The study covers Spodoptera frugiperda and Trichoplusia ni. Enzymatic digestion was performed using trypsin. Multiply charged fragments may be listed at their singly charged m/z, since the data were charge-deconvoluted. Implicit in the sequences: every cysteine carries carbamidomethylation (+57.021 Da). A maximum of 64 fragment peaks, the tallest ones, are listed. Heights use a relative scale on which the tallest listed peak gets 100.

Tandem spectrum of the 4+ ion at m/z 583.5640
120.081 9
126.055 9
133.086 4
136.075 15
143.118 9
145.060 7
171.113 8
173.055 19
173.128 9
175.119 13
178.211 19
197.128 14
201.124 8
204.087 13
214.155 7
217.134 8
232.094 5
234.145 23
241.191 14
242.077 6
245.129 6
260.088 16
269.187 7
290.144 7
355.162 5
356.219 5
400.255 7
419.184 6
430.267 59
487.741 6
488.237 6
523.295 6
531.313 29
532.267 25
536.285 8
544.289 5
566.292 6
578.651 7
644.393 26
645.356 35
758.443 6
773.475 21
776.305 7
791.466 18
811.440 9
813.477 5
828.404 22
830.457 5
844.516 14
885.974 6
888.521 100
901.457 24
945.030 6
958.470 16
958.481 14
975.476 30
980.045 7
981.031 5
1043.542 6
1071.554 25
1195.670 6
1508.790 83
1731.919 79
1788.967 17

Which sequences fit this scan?
DGSIAVELDHVHGLPFITPVSK [99%]

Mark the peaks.
234.145 (y2); 430.267 (y4); 531.313 (y5); 644.393 (y6); 791.466 (y7); 888.521 (y8); 1195.670 (y11); 830.457 (y15^2+); 1788.967 (y16); 980.045 (y18^2+); 173.055 (b2); 260.088 (b3); 885.974 (y16-H2O^2+); 242.077 (b3-H2O); 355.162 (b4-H2O); 145.060 (a2); 232.094 (a3); 120.081 (imm(F))